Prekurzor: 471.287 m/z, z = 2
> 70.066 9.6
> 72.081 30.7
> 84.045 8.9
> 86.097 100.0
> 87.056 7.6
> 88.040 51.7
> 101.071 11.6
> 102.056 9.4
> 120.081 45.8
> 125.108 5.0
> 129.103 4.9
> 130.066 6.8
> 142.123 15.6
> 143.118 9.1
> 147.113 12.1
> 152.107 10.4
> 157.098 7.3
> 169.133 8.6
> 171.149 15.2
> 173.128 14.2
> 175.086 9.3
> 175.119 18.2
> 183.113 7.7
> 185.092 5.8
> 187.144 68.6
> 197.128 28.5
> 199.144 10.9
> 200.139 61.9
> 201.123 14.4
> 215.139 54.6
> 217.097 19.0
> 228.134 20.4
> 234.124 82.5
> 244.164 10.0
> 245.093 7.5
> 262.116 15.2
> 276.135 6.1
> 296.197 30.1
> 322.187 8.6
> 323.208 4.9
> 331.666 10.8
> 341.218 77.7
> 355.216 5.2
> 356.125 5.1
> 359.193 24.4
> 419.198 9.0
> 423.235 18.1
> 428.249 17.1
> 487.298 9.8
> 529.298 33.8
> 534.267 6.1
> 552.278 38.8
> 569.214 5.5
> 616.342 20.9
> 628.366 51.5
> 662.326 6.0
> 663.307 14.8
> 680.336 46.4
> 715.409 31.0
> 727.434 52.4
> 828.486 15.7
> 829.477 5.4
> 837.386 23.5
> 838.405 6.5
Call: LTVVTSPPK
Estimated probability: 99%
Molecular formula: C43H76N10O13
Calculated mass: 940.5593 Da
Bond coverage: 8 of 8
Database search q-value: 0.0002
Protein's organism: Psylliodes chrysocephalus
Observed mass: 940.559 Da
Order taken from the database: none
Fragment assignments:
70.066	Imm-P
72.081	Imm-V
86.097	Imm-L/I
129.103	y1-H2O
147.113	y1
157.098	internal SP-CO
171.149	internal VV-CO
173.128	internal TV-CO
183.113	internal TV-H2O
185.092	internal SP
187.144	a2
197.128	b2-H2O
199.144	internal VV
201.123	internal TV
215.139	b2
244.164	y2
296.197	b3-H2O
323.208	y3-H2O
341.218	y3
355.216	y7-H2O++
428.249	y4
529.298	y5
628.366	y6
727.434	y7
828.486	y8

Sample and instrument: The sample is from Psylliodes chrysocephalus. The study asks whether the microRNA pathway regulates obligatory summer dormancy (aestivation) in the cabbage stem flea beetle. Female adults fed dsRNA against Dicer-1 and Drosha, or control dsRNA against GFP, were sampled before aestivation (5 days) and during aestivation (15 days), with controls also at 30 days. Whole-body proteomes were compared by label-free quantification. Conditions of this sample: material: whole body, adult females (pool of 4). The protease here was trypsin. Recorded with HCD fragmentation (instrument: Q Exactive).